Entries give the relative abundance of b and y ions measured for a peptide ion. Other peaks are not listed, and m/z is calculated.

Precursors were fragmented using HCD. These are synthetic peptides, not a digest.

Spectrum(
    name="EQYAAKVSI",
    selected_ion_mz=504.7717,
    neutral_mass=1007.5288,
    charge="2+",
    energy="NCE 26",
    peaks=[(132.102, 260, "y1+"), (219.134, 529, "y2+"), (258.108, 539, "b2+"), (318.202, 70, "y3+"), (376.221, 340, "y7++"), (421.172, 60, "b3+"), (440.250, 30, "y8++"), (446.297, 559, "y4+"), (492.209, 30, "b4+"), (517.334, 809, "y5+"), (563.246, 30, "b5+"), (588.372, 839, "y6+"), (691.341, 10, "b6+"), (751.435, 999, "y7+"), (790.409, 80, "b7+"), (877.441, 50, "b8+")]
)

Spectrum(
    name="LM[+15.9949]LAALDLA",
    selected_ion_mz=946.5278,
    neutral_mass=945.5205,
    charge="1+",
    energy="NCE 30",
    peaks=[(203.139, 30, "y2+"), (261.127, 999, "b2+"), (374.211, 999, "b3+"), (445.248, 619, "b4+"), (516.285, 709, "b5+"), (629.369, 190, "b6+"), (686.408, 40, "y7+"), (744.396, 370, "b7+"), (857.480, 80, "b8+")]
)

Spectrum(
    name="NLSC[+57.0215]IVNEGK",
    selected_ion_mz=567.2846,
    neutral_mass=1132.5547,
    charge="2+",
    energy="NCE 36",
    peaks=[(147.113, 50, "y1+"), (204.134, 350, "y2+"), (228.134, 659, "b2+"), (315.166, 310, "b3+"), (333.177, 240, "y3+"), (410.205, 30, "y7++"), (447.220, 799, "y4+"), (453.721, 10, "y8++"), (475.197, 30, "b4+"), (546.288, 689, "y5+"), (588.281, 20, "b5+"), (659.372, 380, "y6+"), (801.392, 20, "b7+"), (819.403, 390, "y7+"), (906.435, 999, "y8+"), (1019.519, 20, "y9+")]
)

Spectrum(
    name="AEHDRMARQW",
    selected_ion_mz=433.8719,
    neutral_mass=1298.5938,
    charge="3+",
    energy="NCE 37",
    peaks=[(201.087, 120, "b2+"), (205.097, 160, "y1+"), (333.156, 40, "y2+"), (338.146, 50, "b3+"), (346.171, 30, "y5++"), (370.661, 20, "b6++"), (424.221, 519, "y6++"), (453.173, 20, "b4+"), (481.735, 569, "y7++"), (484.230, 20, "b8++"), (489.257, 90, "y3+"), (550.264, 999, "y8++"), (560.294, 260, "y4+"), (609.274, 20, "b5+"), (614.786, 390, "y9++"), (691.334, 260, "y5+"), (740.314, 30, "b6+"), (847.436, 10, "y6+")]
)

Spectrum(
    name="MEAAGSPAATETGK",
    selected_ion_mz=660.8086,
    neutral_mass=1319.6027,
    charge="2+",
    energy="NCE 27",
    peaks=[(147.113, 20, "y1+"), (204.134, 30, "y2+"), (261.090, 699, "b2+"), (305.182, 70, "y3+"), (332.127, 599, "b3+"), (387.703, 110, "y8++"), (403.165, 120, "b4+"), (431.219, 20, "y9++"), (434.225, 50, "y4+"), (460.186, 40, "b5+"), (495.249, 10, "y11++"), (530.767, 50, "y12++"), (535.272, 70, "y5+"), (547.218, 270, "b6+"), (595.288, 20, "y13++"), (606.309, 60, "y6+"), (677.346, 40, "y7+"), (715.308, 20, "b8+"), (774.399, 999, "y8+"), (786.345, 10, "b9+"), (861.431, 230, "y9+"), (918.453, 829, "y10+"), (989.490, 460, "y11+"), (1060.527, 699, "y12+"), (1174.505, 10, "b13+"), (1189.570, 90, "y13+")]
)

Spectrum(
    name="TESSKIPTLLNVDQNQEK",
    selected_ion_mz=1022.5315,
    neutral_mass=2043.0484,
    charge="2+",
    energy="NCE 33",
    peaks=[(231.098, 230, "b2+"), (318.130, 90, "b3+"), (405.162, 120, "b4+"), (518.257, 40, "y4+"), (533.257, 340, "b5+"), (646.341, 999, "b6+"), (761.342, 230, "y6+"), (957.525, 40, "b9+"), (974.454, 150, "y8+"), (1087.538, 140, "y9+"), (1200.622, 40, "y10+"), (1301.670, 30, "y11+"), (1398.747, 929, "b13+"), (1511.806, 40, "y13+")]
)

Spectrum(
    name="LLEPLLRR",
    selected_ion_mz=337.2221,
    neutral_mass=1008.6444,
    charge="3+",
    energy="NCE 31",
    peaks=[(175.119, 210, "y1+"), (227.175, 40, "b2+"), (279.198, 20, "y4++"), (327.724, 999, "y5++"), (331.220, 20, "y2+"), (392.245, 290, "y6++"), (444.304, 40, "y3+"), (448.787, 390, "y7++"), (557.388, 30, "y4+"), (654.441, 110, "y5+")]
)

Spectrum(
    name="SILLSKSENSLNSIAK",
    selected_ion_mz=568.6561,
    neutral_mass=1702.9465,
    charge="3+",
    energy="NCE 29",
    peaks=[(147.113, 30, "y1+"), (201.123, 310, "b2+"), (218.150, 70, "y2+"), (314.207, 110, "b3+"), (331.234, 10, "y3+"), (418.266, 20, "y4+"), (532.309, 60, "y5+"), (595.822, 100, "y11++"), (639.338, 420, "y12++"), (645.393, 30, "y6+"), (687.367, 40, "b13++"), (695.880, 400, "y13++"), (732.425, 40, "y7+"), (743.909, 80, "b14++"), (752.422, 999, "y14++"), (846.468, 40, "y8+"), (975.511, 30, "y9+"), (1062.543, 120, "y10+"), (1190.638, 10, "y11+"), (1277.670, 30, "y12+")]
)

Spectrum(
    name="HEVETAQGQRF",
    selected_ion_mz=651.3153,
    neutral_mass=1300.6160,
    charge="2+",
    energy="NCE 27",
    peaks=[(267.109, 779, "b2+"), (322.187, 20, "y2+"), (366.177, 190, "b3+"), (495.220, 110, "b4+"), (507.267, 100, "y4+"), (568.776, 100, "b10++"), (582.786, 10, "y10++"), (596.267, 40, "b5+"), (635.326, 90, "y5+"), (667.305, 50, "b6+"), (706.363, 120, "y6+"), (795.363, 60, "b7+"), (807.411, 210, "y7+"), (852.385, 10, "b8+"), (936.453, 390, "y8+"), (980.443, 20, "b9+"), (1035.522, 999, "y9+"), (1164.564, 400, "y10+")]
)

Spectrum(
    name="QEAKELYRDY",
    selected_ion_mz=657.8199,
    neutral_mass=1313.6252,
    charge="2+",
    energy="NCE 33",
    peaks=[(182.081, 40, "y1+"), (258.108, 190, "b2+"), (297.108, 20, "y2+"), (329.146, 80, "b3+"), (453.209, 150, "y3+"), (493.751, 140, "y7++"), (509.769, 60, "b8++"), (529.269, 120, "y8++"), (567.283, 270, "b9++"), (593.791, 30, "y9++"), (616.273, 320, "y4+"), (729.357, 649, "y5+"), (858.399, 999, "y6+"), (986.494, 380, "y7+"), (1057.531, 749, "y8+"), (1186.574, 50, "y9+")]
)

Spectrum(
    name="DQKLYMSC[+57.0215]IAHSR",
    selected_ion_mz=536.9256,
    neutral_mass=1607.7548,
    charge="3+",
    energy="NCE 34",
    peaks=[(175.119, 470, "y1+"), (200.109, 150, "y3++"), (235.627, 160, "y4++"), (244.093, 320, "b2+"), (262.151, 260, "y2+"), (292.169, 70, "y5++"), (372.188, 180, "b3+"), (390.191, 20, "b6++"), (399.210, 509, "y3+"), (415.701, 230, "y7++"), (433.707, 30, "b7++"), (470.247, 999, "y4+"), (481.221, 240, "y8++"), (485.272, 190, "b4+"), (513.723, 10, "b8++"), (562.752, 270, "y9++"), (583.331, 330, "y5+"), (619.294, 180, "y10++"), (648.335, 160, "b5+"), (683.342, 190, "y11++"), (743.362, 190, "y6+"), (779.376, 40, "b6+"), (830.394, 310, "y7+"), (866.408, 30, "b7+"), (961.434, 110, "y8+"), (1026.438, 30, "b8+"), (1124.498, 50, "y9+")]
)

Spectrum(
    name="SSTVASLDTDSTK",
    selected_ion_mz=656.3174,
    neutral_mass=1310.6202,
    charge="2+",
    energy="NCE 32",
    peaks=[(147.113, 30, "y1+"), (175.071, 50, "b2+"), (248.160, 40, "y2+"), (276.119, 140, "b3+"), (335.193, 120, "y3+"), (375.187, 60, "b4+"), (446.225, 30, "b5+"), (450.219, 70, "y4+"), (533.257, 20, "b6+"), (551.267, 190, "y5+"), (666.294, 230, "y6+"), (761.368, 10, "b8+"), (779.378, 180, "y7+"), (866.410, 629, "y8+"), (937.447, 999, "y9+"), (1036.516, 200, "y10+"), (1137.563, 50, "y11+")]
)